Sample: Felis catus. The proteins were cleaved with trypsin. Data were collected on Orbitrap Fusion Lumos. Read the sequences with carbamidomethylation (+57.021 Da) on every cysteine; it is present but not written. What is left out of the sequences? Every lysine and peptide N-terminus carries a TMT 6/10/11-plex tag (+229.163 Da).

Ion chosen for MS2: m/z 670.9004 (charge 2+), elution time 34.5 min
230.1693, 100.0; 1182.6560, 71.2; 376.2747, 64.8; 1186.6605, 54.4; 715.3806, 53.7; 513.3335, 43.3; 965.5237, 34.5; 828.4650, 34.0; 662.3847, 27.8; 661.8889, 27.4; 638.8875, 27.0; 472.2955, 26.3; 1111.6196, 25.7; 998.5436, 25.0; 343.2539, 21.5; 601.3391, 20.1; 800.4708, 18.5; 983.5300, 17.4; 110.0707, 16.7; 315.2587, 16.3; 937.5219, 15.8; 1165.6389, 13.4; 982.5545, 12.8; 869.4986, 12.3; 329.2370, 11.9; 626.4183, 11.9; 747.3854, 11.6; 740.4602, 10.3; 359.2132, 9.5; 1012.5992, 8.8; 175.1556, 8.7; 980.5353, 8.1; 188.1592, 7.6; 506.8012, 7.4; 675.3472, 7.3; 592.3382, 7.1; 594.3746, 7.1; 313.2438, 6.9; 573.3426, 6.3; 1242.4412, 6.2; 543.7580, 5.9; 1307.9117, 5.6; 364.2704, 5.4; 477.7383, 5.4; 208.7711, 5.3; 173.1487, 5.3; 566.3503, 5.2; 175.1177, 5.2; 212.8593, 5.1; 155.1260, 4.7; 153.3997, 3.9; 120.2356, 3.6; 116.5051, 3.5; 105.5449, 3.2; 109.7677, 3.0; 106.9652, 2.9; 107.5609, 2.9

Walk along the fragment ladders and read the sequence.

The neutral mass calculated from the precursor m/z 670.9004 and charge 2+ is 1339.786 Da.

y series read C-terminus first; origin at water plus a proton (19.018):
y1 376.2747: +357.2569 = K(+229.16)
y2 513.3335: +137.0588 = H
y3 626.4183: +113.0848 = L/I
y4 740.4602: +114.0419 = N
y5 869.4986: +129.0384 = E
y6 998.5436: +129.0450 = E
Whole peptide (MH+) minus the last y ion: 342.25 = L/I with the terminal +229.16

b ladder from the N-terminus, baseline proton = 1.007:
b1 343.2539: +342.2466 = L/I with the terminal +229.16
b2 472.2955: +129.0416 = E
b3 601.3391: +129.0436 = E
b4 715.3806: +114.0415 = N
b5 828.4650: +113.0844 = L/I
b6 965.5237: +137.0587 = H
Spacing between the final b ion and MH+ minus water: 357.26 = K(+229.16)

The match is the peptide LEENLHK. Its calculated mass is 1339.787 Da. Telling L from I takes more than these masses.

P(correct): 99%
Annotation:
- 376.2747: y1
- 513.3335: y2
- 626.4183: y3
- 740.4602: y4
- 869.4986: y5
- 998.5436: y6
- 343.2539: b1
- 472.2955: b2
- 601.3391: b3
- 715.3806: b4
- 828.4650: b5
- 965.5237: b6
- 980.5353: y6-H2O
- 315.2587: a1
- 573.3426: a3
- 800.4708: a5
- 661.8889: parent-H2O²⁺
- 662.3847: parent-NH3²⁺
- 110.0707: immonium H
- 230.1693: cleaved tag